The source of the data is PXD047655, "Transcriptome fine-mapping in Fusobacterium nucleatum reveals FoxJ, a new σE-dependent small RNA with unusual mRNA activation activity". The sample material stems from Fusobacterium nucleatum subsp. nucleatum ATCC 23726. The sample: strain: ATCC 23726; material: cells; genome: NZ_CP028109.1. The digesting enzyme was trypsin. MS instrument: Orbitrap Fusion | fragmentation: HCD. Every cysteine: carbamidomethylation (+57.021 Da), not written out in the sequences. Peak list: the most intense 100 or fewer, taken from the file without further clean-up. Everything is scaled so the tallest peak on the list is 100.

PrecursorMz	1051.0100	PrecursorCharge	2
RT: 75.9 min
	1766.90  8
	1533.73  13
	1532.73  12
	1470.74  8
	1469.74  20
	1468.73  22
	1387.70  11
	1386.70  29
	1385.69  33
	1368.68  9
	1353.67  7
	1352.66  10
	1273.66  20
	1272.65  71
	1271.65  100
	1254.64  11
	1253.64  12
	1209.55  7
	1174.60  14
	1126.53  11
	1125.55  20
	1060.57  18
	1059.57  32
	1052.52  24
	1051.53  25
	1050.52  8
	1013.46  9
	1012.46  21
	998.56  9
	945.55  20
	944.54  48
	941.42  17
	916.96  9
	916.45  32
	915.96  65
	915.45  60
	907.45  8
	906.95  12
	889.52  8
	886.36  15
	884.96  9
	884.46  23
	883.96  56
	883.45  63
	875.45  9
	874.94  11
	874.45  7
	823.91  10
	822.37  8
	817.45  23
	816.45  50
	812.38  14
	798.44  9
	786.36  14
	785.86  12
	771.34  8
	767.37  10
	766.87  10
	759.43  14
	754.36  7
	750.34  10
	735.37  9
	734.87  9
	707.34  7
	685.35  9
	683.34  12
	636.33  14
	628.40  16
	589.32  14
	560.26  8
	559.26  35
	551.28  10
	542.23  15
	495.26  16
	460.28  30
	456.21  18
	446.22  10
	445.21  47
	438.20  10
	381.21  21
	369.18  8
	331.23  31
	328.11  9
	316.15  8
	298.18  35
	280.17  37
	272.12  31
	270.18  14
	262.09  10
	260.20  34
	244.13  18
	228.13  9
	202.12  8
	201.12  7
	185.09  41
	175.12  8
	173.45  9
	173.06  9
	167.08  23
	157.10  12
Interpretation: DGVPSIM[+15.9949]NPDDKGGLEEALK (99%)
Modified residues: oxidation on M7
Monoisotopic mass: 2100.0045 Da
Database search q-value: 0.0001
From protein: Electron transfer flavoprotein domain protein (etfB, D5RDU8)
Taxon: Fusobacterium nucleatum
Annotation:
mz,ion
260.20,y2
331.23,y3
460.28,y4
589.32,y5
759.43,y7
816.45,y8
944.54,y9
1059.57,y10
1174.60,y11
1271.65,y12
636.33,y12²⁺
1385.69,y13
1532.73,y14
766.87,y14²⁺
915.45,y17²⁺
173.06,b2
272.12,b3
369.18,b4
456.21,b5
798.44,y8-H2O
1253.64,y12-H2O
1368.68,y13-NH3
1468.73,y14-CH4SO
734.87,y14-CH4SO²⁺
883.45,y17-CH4SO²⁺
906.95,y17-NH3²⁺
438.20,b5-H2O
551.28,b6-H2O
812.38,b16-H2O²⁺
244.13,a3
157.10,GV internal
167.08,PS-H2O internal
185.09,PS internal
201.12,SI internal
228.13,GGL internal
262.09,M[+15.9949]N internal
280.17,PSI-H2O internal
298.18,PSI internal
328.11,PDD internal
445.21,PSIM[+15.9949] internal
559.26,PSIM[+15.9949]N internal
446.22,PSIM[+15.9949] internal+i
560.26,PSIM[+15.9949]N internal+i
735.37,y14-CH4SO²⁺+i
767.37,y14²⁺+i
817.45,y8+i
883.96,y17-CH4SO²⁺+i
884.46,y17-CH4SO²⁺+2i
884.96,y17-CH4SO²⁺+3i
907.45,y17-NH3²⁺+i
915.96,y17²⁺+i
916.45,y17²⁺+2i
916.96,y17²⁺+3i
945.55,y9+i
1060.57,y10+i
1254.64,y12-H2O+i
1272.65,y12+i
1273.66,y12+2i
1386.70,y13+i
1387.70,y13+2i
1469.74,y14-CH4SO+i
1470.74,y14-CH4SO+2i
1533.73,y14+i